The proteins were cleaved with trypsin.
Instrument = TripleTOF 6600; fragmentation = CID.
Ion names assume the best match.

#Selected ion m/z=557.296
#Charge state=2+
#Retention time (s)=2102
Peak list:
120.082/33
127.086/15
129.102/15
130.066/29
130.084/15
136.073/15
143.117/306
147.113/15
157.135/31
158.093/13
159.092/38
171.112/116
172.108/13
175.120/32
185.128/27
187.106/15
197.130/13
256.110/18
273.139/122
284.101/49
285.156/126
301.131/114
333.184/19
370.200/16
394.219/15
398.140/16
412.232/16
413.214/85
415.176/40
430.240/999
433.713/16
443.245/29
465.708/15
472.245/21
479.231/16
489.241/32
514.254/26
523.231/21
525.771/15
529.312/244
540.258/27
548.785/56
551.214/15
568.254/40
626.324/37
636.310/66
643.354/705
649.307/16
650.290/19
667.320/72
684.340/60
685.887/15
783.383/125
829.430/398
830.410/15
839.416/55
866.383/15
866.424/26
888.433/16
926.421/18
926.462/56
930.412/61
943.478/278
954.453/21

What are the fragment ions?
- y1 +R, 175.120
- y3 +TG, 333.184
- y4 +P, 430.240
- y5 +V, 529.312
- y6 +N, 643.354
- y7 +W, 829.430
- y8 +N, 943.478
- y8 2+, 472.245
- b2 +GI, 171.112
- b3 +N, 285.156
- b6 +WNV, 684.340
- y1-NH3, 158.093
- y4-H2O, 412.232
- y4-NH3, 413.214
- y6-NH3, 626.324
- y8-NH3, 926.462
- b5-NH3, 568.254
- b6-NH3, 667.320
- a2, 143.117
- p-NH3 2+, 548.785
- int(VP), 197.130
- int(NW), 301.131
- W immonium, 159.092

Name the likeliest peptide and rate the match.
GINWNVPTGR
Conf.: 99%
Close rivals: none

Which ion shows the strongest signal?
m/z 430.240 is due to y4, that is, the last 4 residues (PTGR), charge 1+.

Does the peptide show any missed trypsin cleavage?
Zero missed sites.